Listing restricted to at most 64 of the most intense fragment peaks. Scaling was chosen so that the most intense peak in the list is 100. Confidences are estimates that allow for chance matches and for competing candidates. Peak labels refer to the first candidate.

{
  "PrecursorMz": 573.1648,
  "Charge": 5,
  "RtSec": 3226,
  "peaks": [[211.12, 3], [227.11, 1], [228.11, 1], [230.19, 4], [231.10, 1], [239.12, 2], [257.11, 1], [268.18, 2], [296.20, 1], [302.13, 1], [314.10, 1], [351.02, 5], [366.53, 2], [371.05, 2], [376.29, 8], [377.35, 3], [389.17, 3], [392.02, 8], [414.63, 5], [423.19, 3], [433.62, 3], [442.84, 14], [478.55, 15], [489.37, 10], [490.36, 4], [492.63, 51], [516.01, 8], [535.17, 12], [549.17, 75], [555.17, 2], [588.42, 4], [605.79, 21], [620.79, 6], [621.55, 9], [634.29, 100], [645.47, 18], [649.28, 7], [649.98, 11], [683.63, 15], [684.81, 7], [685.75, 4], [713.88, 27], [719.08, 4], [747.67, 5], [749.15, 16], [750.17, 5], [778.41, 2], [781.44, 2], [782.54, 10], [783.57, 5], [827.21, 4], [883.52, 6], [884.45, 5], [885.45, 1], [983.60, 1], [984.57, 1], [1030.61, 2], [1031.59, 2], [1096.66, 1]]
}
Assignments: 351.02 [b2++], 376.29 [y1], 392.02 [y5++], 489.37 [y2], 490.36 [y2 iso1], 492.63 [b5++], 516.01 [y7++], 549.17 [b6++], 588.42 [y3], 605.79 [b7++], 634.29 [b8++], 645.47 [y4], 683.63 [b9++], 713.88 [y12++], 719.08 [b10++], 747.67 [b11++], 749.15 [y13++], 782.54 [y5], 783.57 [y5 iso1], 827.21 [y15++]
Candidate sequences: {"(tmt)-LK(tmt)PSVIIGVAGAGPLFTHGVIK(tmt)": 0.99}
Modifications: a TMT 6/10/11-plex tag on the N-terminus, a TMT 6/10/11-plex tag on K2 and a TMT 6/10/11-plex tag on K22
Elemental formula: C127[13C]12H232N29[15N]3O31
Monoisotopic mass: 2860.7875 Da
Mass error: +0.0 ppm
Intensity explained: 72%
Bonds covered: 14 of 21
Protein match: NAD-dependent malic enzyme, mitochondrial (Me2, Q99KE1)
Protein positions: 384-405
Observed mass: 2860.788 Da

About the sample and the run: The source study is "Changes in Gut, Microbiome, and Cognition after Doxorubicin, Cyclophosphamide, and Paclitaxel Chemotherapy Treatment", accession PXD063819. This one is from Mus musculus. The peptides come from proteins digested with trypsin. Measurements were performed with Orbitrap Eclipse as the instrument. Low-resolution MS/MS; allow 0.5 m/z on fragment masses.